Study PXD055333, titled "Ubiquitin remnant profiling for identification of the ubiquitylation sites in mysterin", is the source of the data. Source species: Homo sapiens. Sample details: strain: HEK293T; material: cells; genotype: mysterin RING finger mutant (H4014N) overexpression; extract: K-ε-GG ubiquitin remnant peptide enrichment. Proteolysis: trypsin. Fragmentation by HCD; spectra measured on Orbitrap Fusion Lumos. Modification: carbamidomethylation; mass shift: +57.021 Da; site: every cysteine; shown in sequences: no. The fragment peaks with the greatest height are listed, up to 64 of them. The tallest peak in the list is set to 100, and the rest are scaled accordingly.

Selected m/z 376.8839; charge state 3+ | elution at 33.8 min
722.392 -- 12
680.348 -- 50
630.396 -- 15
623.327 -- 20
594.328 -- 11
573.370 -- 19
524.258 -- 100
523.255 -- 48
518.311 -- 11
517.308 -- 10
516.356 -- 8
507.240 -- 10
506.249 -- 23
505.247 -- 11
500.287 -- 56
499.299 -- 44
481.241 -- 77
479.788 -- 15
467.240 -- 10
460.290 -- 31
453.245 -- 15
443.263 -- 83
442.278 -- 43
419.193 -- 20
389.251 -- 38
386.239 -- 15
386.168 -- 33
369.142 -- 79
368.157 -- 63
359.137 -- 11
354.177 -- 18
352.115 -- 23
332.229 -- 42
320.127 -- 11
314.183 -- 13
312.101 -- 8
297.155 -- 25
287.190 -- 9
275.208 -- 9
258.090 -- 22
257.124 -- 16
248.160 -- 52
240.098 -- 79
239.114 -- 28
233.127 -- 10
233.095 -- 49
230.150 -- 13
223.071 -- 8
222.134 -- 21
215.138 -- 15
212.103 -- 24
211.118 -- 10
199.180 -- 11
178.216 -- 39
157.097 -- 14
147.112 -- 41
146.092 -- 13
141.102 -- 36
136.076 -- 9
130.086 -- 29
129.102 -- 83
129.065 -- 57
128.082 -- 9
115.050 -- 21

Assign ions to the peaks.
147.11 = y1+ +K, 389.25 = y2+ +K(gg), 517.31 = y3+ +Q, 630.40 = y4+ +I, 257.12 = b2+ +QQ, 386.17 = b3+ +E, 129.10 = y1-H2O+, 130.09 = y1-NH3+, 499.30 = y3-H2O+, 500.29 = y3-NH3+, 239.11 = b2-H2O+, 240.10 = b2-NH3+, 368.16 = b3-H2O+, 369.14 = b3-NH3+, 481.24 = b4-H2O+, 594.33 = b5-H2O+, 722.39 = b6-H2O+

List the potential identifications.
* QQELIQK(gg)K (prob. 0.99)

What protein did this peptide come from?
ATP-dependent DNA helicase Q1 (RECQL, P46063), residues 32 to 39.

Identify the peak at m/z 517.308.
For m/z 517.308, the assignment is y3+: the last 3 residues (QKK), charge 1+.